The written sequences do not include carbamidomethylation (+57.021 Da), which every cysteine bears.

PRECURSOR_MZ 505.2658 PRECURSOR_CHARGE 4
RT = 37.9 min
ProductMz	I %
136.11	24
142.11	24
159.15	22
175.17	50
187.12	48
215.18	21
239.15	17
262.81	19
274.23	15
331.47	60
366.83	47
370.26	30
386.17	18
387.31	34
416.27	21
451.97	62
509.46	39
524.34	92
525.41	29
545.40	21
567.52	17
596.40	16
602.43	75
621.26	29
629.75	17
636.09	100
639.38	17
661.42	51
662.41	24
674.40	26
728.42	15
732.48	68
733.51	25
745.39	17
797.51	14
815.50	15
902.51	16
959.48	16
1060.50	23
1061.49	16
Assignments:
y(1) +R 175.17
y(2) +V 274.23
y(3) +L 387.31
y(4) +H 524.34
y(4)^2 262.81
y(5) +H 661.42
y(5)^2 331.47
y(6) +A 732.48
y(6)^2 366.83
y(8)^2 +GI 451.97
y(9)^2 +D 509.46
y(11)^2 +AD 602.43
y(17)^3 636.09
b(2) +LT 215.18
b(6) 728.42
b(7) +S 815.50
y(3)-NH3 370.26
b(7)-H2O 797.51
a(2) 187.12
y(8) or y(16)^2 902.51
y(4) M+1 525.41
y(5) M+1 662.41
y(6) M+1 733.51
Potential peptides:
#1 LTLRDESADDGIAHHLVR [almost certain, 99%]
Modified residues: none; Share of listed intensity explained: 74%; Protein match: Probable M18 family aminopeptidase 2 (apeB, I7FLC6); Observed mass: 2017.034 Da

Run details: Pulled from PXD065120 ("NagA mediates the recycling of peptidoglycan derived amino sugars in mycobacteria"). Sample source (organism): Mycolicibacterium smegmatis. Conditions of this sample: material: whole cells; medium: Middlebrook 7H9; time: mid-exponential phase (OD600 0.8); genotype: wild type. Protein digestion was performed with trypsin. Mass spectrometer used: Orbitrap Fusion. Fragment m/z values are accurate only to about 0.5.